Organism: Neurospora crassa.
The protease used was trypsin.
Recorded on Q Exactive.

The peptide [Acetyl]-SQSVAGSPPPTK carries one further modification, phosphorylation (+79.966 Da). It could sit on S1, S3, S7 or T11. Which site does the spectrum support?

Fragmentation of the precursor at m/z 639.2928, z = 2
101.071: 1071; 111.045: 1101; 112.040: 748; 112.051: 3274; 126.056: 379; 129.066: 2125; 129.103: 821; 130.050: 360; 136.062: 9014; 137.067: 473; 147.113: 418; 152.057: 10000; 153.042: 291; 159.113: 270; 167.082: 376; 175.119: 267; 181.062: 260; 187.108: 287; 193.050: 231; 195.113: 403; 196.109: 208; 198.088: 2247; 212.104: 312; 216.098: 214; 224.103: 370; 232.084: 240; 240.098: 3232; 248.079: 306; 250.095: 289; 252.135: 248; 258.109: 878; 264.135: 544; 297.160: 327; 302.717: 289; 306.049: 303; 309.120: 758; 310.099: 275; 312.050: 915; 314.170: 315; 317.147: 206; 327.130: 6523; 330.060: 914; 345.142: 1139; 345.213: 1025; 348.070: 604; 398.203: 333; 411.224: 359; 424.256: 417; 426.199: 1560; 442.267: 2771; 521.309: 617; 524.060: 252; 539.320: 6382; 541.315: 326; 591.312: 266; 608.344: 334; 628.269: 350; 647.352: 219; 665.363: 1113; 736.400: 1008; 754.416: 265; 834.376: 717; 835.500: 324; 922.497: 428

It is S7, and not S3, that fits b3 at 345.142 and y8 at 834.376. The ion evidence from y3 at 345.213, y4 at 442.267 and y5 at 539.320 matches a modified S7 and not a modification on T11. b2 at 258.109, b3 at 345.142 and y8 at 834.376 can be explained by S7 but not by S1. The peptide is [Acetyl]-SQSVAGS[Phospho]PPPTK; the site is S7.

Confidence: confident
Fragment assignments: 327.130 is b3-H2O, 539.320 is y5, 240.098 is b2-H2O, 442.267 is y4, 426.199 is b4-H2O, 345.142 is b3, 665.363 is y7-H3PO4, 101.071 is Imm-Q, 345.213 is y3, 736.400 is y8-H3PO4, 258.109 is b2, 129.103 is y1-H2O, 834.376 is y8, 521.309 is y5-H2O, 922.497 is y10-H3PO4, 147.113 is y1, 424.256 is y4-H2O, 130.050 is b1, 608.344 is y6-H3PO4, 317.147 is a3